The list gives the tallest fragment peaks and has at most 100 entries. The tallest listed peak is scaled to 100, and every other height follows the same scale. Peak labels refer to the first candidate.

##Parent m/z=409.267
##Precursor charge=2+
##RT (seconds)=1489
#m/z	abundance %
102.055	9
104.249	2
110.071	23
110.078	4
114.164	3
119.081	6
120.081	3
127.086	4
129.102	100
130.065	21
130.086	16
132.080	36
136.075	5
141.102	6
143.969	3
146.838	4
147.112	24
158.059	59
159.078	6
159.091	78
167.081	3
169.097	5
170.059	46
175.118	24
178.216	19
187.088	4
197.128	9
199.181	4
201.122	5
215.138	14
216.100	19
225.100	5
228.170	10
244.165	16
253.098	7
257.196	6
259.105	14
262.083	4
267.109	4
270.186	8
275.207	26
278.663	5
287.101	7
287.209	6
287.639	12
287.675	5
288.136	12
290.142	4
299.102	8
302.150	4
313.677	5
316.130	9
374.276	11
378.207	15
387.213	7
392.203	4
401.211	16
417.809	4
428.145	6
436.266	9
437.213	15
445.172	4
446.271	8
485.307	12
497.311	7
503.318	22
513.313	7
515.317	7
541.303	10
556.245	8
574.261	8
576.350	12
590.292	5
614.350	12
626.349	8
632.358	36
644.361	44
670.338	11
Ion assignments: no ion series assigned
Call: no reliable match
Precursor neutral mass: 816.519 Da

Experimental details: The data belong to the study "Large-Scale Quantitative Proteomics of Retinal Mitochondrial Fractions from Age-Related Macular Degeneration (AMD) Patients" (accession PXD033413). The origin of the sample is Homo sapiens. Conditions of this sample: material: retinal pigment epithelium, organelle-enriched fraction; clinical group: early AMD (Minnesota Grading System stage 2). The sample was digested using trypsin. The instrument used was Orbitrap Fusion Lumos.